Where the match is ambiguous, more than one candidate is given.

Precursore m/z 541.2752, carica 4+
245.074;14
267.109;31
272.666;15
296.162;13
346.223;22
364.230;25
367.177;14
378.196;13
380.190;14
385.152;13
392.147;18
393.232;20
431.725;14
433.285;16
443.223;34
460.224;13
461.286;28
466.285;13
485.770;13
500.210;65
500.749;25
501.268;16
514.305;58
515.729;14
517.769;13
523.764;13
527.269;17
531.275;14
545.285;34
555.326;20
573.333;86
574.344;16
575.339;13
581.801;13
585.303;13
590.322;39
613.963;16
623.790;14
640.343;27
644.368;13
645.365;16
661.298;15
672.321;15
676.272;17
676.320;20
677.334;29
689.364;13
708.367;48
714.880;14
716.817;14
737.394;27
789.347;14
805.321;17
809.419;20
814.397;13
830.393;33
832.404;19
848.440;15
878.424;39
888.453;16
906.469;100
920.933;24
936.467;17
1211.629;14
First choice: PLLHEFFDEKPTWDIFK - 90%
Modifications: none
Elemental formula: C106H148N22O27
Intensity explained: 31%
Bonds covered: 7 of 16
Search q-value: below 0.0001
Protein match: Sucrase-isomaltase, intestinal (SI, P14410)
Protein positions: 1610-1626
Species: Homo sapiens
Measured neutral mass: 2161.072 Da
Annotated peaks:
364.230,int(LLH)
380.190,int(LHE)
461.286,b4
500.210,int(PTWD)
590.322,b5
677.334,b11++
708.367,y5
737.394,b6
809.419,y6
878.424,b14++
888.453,y7-H2O
906.469,y7

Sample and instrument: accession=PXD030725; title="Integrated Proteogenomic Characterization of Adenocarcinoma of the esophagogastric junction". The sample derives from Homo sapiens. The sample: material: esophagogastric junction tissue. Proteolysis was carried out with trypsin. Data were collected on autoflex.